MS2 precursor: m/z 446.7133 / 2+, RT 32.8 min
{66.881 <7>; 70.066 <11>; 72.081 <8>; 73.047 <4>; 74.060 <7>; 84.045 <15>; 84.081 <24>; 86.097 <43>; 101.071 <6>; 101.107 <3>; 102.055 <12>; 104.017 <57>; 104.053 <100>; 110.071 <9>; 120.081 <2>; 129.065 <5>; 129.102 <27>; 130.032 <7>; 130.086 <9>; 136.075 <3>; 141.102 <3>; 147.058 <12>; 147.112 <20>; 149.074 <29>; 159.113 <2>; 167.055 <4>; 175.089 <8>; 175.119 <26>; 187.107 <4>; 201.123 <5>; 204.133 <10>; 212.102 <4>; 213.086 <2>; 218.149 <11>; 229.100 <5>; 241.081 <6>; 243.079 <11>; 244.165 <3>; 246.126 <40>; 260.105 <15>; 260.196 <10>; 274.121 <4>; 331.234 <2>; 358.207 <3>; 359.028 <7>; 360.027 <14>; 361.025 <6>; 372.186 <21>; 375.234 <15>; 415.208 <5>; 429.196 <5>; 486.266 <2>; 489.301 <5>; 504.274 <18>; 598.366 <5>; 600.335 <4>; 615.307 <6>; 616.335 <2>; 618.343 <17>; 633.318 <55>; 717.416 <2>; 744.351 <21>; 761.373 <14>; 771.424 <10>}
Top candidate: MQEESLR
Confidence in the match: 99%
Modified residues: none | Calculated mass: 891.4120 Da | Precursor mass error: +0.0 ppm | Explained intensity: 46% | Bond coverage: 5 of 6 | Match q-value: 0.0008 | Taxon: Mus musculus | Precursor neutral mass: 891.412 Da | Order taken from the database: S5-L6
Peak identities: y1 = 175.119 | y3 = 375.234 | y4 = 504.274 | y5 = 633.318 | y6 = 761.373 | b2 = 260.105 | y3-NH3 = 358.207 | y4-H2O = 486.266 | y5-H2O = 615.307 | y6-NH3 = 744.351 | y6-H2O++ = 372.186 | b2-NH3 = 243.079 | internal SL = 201.123 | immonium E-H2O = 84.045 | immonium L/I = 86.097 | immonium Q = 101.071 | immonium E = 102.055 | immonium M = 104.053

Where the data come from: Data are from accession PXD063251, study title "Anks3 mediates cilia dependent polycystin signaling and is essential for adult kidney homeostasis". Derived from Mus musculus. Proteins were subjected to digestion with trypsin. Instrument for these spectra: Q Exactive Plus.